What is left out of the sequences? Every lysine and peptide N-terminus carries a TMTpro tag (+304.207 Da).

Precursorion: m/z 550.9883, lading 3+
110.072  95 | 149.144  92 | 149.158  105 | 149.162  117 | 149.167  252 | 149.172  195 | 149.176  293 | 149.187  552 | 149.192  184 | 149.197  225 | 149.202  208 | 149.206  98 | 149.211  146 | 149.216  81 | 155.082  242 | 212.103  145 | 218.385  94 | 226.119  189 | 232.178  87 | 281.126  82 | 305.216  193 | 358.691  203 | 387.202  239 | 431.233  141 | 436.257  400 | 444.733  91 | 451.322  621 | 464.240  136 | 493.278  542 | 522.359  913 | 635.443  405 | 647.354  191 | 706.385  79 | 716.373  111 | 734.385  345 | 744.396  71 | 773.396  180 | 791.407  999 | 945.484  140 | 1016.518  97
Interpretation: MGPGSGPGALAK, firm, 99%
Modified residues: only the fixed ones
Molecular formula: C60[13C]14H125N15[15N]4O20S
Calculated mass: 1649.9420 Da
Bond coverage: 9 of 11
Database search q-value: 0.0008
Source protein: Protein bassoon (Bsn, O88737)
Residues: 418-429
Protein's organism: Mus musculus
Neutral mass: 1649.943 Da
Peaks accounted for:
110.072  95 "n/a" | 149.144  92 "n/a" | 149.158  105 "n/a" | 149.162  117 "n/a" | 149.167  252 "n/a" | 149.172  195 "n/a" | 149.176  293 "n/a" | 149.187  552 "n/a" | 149.192  184 "n/a" | 149.197  225 "n/a" | 149.202  208 "n/a" | 149.206  98 "n/a" | 149.211  146 "n/a" | 149.216  81 "n/a" | 155.082  242 "GP internal" | 212.103  145 "GPG internal" | 218.385  94 "n/a" | 226.119  189 "PGA internal" | 232.178  87 "n/a" | 281.126  82 "n/a" | 305.216  193 "whole tag" | 358.691  203 "n/a" | 387.202  239 "n/a" | 431.233  141 "n/a" | 436.257  400 "b1" | 444.733  91 "n/a" | 451.322  621 "y1" | 464.240  136 "n/a" | 493.278  542 "b2" | 522.359  913 "y2" | 635.443  405 "y3" | 647.354  191 "b4" | 706.385  79 "a5" | 716.373  111 "b5-H2O" | 734.385  345 "b5" | 744.396  71 "n/a" | 773.396  180 "b6-H2O" | 791.407  999 "b6" | 945.484  140 "b8" | 1016.518  97 "b9"

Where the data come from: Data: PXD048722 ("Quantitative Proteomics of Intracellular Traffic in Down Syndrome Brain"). Sample origin: Mus musculus. Sample details: strain: Ts65Dn x B6C3F1 offspring; material: cerebral cortex synaptic fraction; extract: Triton-insoluble synaptic fraction. The peptides result from digestion with trypsin. Acquired on Orbitrap Fusion.